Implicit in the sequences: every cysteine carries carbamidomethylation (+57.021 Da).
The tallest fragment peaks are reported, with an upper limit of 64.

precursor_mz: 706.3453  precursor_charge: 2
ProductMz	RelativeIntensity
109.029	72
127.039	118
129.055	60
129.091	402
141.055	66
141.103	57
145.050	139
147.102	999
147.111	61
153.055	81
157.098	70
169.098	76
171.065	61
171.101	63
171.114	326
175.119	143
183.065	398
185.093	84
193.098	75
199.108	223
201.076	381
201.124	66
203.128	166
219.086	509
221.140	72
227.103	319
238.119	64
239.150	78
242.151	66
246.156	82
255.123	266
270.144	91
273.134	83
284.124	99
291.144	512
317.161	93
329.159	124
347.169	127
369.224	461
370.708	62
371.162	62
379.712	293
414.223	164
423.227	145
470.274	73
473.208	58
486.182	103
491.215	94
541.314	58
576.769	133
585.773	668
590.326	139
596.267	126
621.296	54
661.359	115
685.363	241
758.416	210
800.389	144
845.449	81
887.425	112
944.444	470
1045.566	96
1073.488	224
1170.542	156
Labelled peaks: [(585.77, "y12^2+"), (944.44, "y10"), (369.22, "y3"), (171.11, "b2"), (685.36, "y7"), (1073.49, "y11"), (1170.54, "y12"), (800.39, "y8"), (175.12, "y1"), (576.77, "y12-H2O^2+"), (887.43, "y9"), (486.18, "int PEGSD"), (284.12, "int PEG"), (270.14, "int ATP"), (470.27, "y4"), (242.15, "b3"), (541.31, "y5"), (621.30, "y13^2+")]
Proposed peptide: LGAPEGSDGSATPPR
Assignment confidence: firm, 99%
Calculated monoisotopic mass: 1410.6739 Da
Precursor error: +1.5 ppm
Share of listed intensity explained: 32%
Protein: Uncharacterized protein (CHLRE_01g025400v5, A0A2K3E6E5)
Residues whose order the peaks leave open: L1-G2, G9-S10

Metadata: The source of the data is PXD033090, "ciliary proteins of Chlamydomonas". Species: Chlamydomonas reinhardtii. The protease here was trypsin. These are HCD spectra acquired on Q Exactive HF.